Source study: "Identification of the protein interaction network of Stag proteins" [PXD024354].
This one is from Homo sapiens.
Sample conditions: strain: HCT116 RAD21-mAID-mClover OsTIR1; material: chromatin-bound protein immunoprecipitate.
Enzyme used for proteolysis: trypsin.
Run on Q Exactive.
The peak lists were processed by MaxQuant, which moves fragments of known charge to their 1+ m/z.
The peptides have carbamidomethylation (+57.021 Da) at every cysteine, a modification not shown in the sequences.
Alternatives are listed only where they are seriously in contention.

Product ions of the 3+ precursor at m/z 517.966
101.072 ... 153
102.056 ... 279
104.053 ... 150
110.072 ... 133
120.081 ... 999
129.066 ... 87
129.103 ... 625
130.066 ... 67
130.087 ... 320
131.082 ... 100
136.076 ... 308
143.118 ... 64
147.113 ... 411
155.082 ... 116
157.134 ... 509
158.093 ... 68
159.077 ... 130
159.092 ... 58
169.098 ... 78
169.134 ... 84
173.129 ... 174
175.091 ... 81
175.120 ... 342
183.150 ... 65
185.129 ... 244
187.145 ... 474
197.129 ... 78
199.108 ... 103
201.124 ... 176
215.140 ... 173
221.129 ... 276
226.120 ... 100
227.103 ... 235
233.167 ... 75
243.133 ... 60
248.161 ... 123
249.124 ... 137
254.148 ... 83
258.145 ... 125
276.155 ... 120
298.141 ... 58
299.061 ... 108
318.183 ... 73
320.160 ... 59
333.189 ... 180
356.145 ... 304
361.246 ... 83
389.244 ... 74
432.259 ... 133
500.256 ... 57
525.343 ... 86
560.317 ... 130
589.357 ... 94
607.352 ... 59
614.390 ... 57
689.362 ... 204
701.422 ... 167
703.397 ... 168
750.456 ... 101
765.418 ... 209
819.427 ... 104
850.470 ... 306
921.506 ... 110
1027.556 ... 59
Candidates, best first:
1. KSLPVPGALEQVASR | 90%
Mods: none
Matched intensity: 18%
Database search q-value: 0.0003
Neutral mass: 1550.876 Da
Marked peaks: imm(Q) 101.072, imm(E) 102.056, y1-NH3 158.093, y1 175.120, b2-NH3 199.108, y3 333.189, y4 432.259, b5 525.343, y5 560.317, y6 689.362, y14-H2O 2+ 703.397, b8 750.456, y10 1027.556